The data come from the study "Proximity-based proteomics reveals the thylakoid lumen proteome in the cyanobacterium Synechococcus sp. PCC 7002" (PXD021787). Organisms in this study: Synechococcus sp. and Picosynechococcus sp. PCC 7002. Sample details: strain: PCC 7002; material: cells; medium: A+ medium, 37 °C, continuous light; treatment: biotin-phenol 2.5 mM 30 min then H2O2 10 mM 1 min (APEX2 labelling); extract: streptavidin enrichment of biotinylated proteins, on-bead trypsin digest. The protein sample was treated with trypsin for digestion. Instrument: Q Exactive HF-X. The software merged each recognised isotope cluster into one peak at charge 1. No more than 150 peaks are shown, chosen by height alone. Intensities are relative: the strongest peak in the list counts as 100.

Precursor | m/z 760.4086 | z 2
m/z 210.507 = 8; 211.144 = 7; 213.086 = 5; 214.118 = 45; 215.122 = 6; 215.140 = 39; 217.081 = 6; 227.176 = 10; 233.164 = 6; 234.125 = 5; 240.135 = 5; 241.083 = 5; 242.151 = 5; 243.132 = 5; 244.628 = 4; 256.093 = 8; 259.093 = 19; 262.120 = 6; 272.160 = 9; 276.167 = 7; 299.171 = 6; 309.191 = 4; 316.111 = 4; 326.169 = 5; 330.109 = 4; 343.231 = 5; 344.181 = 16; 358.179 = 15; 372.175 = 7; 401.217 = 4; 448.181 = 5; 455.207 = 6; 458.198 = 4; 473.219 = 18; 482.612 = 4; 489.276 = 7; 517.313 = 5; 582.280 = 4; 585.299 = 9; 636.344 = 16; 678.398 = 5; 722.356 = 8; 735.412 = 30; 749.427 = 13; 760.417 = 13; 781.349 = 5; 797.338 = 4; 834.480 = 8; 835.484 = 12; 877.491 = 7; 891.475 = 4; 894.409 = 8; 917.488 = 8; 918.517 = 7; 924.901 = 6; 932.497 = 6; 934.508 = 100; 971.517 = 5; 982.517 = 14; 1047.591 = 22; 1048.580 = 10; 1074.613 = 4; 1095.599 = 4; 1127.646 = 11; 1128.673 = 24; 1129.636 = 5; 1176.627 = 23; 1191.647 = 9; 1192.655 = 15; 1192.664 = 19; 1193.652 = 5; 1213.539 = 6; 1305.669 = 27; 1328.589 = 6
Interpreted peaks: 276.167 (y_2) | 489.276 (y_4) | 636.344 (y_5) | 749.427 (y_6) | 877.491 (y_7) | 934.508 (y_8) | 1047.591 (y_9) | 1176.627 (y_10) | 1305.669 (y_11) | 215.140 (b_2) | 344.181 (b_3) | 473.219 (b_4) | 917.488 (y_8-NH3) | 326.169 (b_3-H2O) | 455.207 (b_4-H2O) | 299.171 (internal-IGQ) | 372.175 (internal-LEE)
Top hit: TLEEIGQLFNVTR (prob. 99%)
PTMs: none | Formula: C67H110N18O22 | Monoisotopic mass: 1518.8042 Da | Share of listed intensity explained: 40% | Order not shown by the fragments: T1-L2, N10-V11, T12-R13